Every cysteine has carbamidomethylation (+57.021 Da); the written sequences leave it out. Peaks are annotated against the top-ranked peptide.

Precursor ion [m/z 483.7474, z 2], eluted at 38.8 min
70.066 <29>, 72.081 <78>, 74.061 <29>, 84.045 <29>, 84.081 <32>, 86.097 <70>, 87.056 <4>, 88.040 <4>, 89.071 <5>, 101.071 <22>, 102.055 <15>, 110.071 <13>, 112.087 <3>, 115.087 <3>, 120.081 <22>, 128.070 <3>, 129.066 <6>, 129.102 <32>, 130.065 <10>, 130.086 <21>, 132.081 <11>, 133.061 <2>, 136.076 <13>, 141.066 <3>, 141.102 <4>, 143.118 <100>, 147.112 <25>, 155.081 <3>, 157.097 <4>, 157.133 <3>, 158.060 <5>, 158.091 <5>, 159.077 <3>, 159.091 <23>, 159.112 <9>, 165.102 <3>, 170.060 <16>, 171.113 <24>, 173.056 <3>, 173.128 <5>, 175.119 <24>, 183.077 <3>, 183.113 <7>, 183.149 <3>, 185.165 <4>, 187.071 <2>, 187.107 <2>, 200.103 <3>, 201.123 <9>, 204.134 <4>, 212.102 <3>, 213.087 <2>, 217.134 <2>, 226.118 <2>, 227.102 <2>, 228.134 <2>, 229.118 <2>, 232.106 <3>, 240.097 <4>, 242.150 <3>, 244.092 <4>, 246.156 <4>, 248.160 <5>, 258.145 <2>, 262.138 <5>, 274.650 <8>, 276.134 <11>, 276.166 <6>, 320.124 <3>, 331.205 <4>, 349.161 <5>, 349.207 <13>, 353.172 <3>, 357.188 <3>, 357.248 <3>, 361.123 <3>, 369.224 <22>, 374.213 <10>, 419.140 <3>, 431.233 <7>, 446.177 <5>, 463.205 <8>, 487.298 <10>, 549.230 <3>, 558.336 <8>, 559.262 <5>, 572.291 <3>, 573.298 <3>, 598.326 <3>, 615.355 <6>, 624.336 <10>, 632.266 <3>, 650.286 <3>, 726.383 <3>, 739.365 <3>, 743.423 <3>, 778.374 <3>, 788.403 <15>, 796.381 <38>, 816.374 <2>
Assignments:
mz,ion
72.081,imm V
74.061,imm T
84.045,imm Q-NH3
84.081,imm K-NH3
88.040,imm D
101.071,imm Q
120.081,imm F
129.102,y1-H2O
130.086,y1-NH3
143.118,a2
147.112,y1
171.113,b2
228.134,b3
248.160,y2
320.124,int GDF
349.207,y3
624.336,y5
739.365,y6
778.374,y7-H2O
796.381,y7
Top hit: AVGDFQTTK
Posterior probability: 99%
Chemical formula: C42H67N11O15
Calculated monoisotopic mass: 965.4818 Da
Precursor error: -1.6 ppm
Bonds covered: 6 of 8
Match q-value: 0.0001
Species: Mus musculus
Observed mass: 965.480 Da
Stretches of unproven order: A1-V2, F5-Q6

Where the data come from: The sample derives from Mus musculus. Conditions of this sample: genotype: wild type. Protease used: trypsin. Fragmentation: HCD; instrument: Q Exactive Plus.